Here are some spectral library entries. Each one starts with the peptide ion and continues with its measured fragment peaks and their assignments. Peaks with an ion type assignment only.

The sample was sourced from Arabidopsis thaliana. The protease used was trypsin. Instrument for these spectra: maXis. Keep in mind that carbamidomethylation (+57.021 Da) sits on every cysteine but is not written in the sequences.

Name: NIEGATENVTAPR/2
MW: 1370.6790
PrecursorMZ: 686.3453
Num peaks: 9
343.208 17 y3
357.176 15 b3
444.255 37 y4
657.363 17 y6
786.412 14 y7
887.459 16 y8
958.492 36 y9
1015.514 87 y10
1144.557 100 y11
Certainty: 99%